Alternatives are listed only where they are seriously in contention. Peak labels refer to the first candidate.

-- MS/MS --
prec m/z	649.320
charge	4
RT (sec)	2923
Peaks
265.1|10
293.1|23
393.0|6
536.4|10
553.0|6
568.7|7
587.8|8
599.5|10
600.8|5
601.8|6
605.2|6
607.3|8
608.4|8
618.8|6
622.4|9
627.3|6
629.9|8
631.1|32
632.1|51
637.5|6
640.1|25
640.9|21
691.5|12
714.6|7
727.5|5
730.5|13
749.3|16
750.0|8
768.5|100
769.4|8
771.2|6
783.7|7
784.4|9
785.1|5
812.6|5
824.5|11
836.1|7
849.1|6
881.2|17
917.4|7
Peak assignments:
784.4	y7
812.6	y15++
730.5	y21+++
749.3	y22+++ +G
768.5	y23+++ +G
293.1	b2 +M[Dioxidation]E
265.1	a2
Possible identities:
1. M[Dioxidation]EGGGAEVHAQLPSLEGDLRGPDVK [doubtful, 35%]

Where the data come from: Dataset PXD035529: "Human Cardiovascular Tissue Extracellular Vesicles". Sample conditions: organism: Homo sapiens; material: aortic valve tissue extracellular vesicles. Digestion of the proteins employed trypsin. Tandem mass spectra were obtained on Orbitrap Fusion Lumos by means of CID fragmentation. Expect fragment mass errors of up to 0.5 m/z.